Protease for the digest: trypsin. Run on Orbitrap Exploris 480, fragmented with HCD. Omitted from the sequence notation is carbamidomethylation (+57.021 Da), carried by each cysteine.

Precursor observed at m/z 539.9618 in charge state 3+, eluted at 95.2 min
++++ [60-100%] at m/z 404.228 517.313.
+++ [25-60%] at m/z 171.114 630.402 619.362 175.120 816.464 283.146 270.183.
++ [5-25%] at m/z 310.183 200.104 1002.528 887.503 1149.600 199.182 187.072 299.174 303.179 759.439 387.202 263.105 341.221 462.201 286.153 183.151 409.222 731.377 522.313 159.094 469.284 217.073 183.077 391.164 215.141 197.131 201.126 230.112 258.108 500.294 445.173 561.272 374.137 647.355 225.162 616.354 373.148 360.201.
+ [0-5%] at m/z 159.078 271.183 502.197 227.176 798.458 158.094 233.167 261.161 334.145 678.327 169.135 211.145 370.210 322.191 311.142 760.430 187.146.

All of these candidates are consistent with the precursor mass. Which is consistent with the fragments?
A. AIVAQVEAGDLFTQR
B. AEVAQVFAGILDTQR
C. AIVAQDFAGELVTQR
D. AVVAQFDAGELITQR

Select D (AVVAQFDAGELITQR).

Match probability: 99%
Peak assignments:
- y1-NH3+, 158.094
- DA-CO internal, 159.078
- b2+, 171.114
- y1+, 175.120
- DA internal, 187.072
- IT-CO internal, 187.146
- IT-H2O internal, 197.131
- LI-CO internal, 199.182
- AQ internal, 200.104
- IT internal, 215.141
- LI internal, 227.176
- AGE internal, 258.108
- FD internal, 263.105
- b3+, 270.183
- y2-NH3+, 286.153
- VAQ internal, 299.174
- y2+, 303.179
- FDA internal, 334.145
- b4+, 341.221
- y3-NH3+, 387.202
- QFD internal, 391.164
- y3+, 404.228
- AQFD internal, 462.201
- b5+, 469.284
- y4+, 517.313
- b6+, 616.354
- y5+, 630.402
- b7+, 731.377
- y6+, 759.439
- y7-H2O+, 798.458
- y7+, 816.464
- y8+, 887.503
- y9+, 1002.528
- y10+, 1149.600